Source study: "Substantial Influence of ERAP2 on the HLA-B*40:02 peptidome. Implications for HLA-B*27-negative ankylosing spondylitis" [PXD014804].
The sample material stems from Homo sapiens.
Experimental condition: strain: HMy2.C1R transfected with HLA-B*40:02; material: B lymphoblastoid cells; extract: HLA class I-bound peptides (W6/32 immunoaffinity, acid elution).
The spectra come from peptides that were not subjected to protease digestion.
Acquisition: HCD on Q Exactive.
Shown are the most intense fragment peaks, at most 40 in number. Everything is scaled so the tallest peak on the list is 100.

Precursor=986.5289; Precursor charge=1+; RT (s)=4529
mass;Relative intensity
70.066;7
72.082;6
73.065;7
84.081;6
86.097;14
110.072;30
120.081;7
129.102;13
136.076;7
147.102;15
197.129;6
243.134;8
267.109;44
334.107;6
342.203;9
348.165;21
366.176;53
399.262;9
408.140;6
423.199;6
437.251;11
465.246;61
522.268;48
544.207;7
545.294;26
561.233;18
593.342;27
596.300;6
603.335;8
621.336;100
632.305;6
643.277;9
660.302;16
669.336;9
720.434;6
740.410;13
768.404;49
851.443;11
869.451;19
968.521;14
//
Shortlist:
- HEVVGVFTV | 99%
Modifications: none
Error: -1.7 ppm
Share of listed intensity explained: 67%
Cleavages seen: 7 of 8
Protein match: Cytosolic 10-formyltetrahydrofolate dehydrogenase (ALDH1L1, O75891)
Location: 24-32
Taxon: Homo sapiens
Stretches of unproven order: H1-E2
Identified fragments: {"b6": 621.336, "b4": 465.246, "b3": 366.176, "b7": 768.404, "b5": 522.268, "b2": 267.109, "Imm-H": 110.072, "a6": 593.342, "b8": 869.451, "prec-H2O": 968.521, "a7": 740.410, "b8-H2O": 851.443, "a4": 437.251, "Imm-F": 120.081, "y7": 720.434, "Imm-V": 72.082}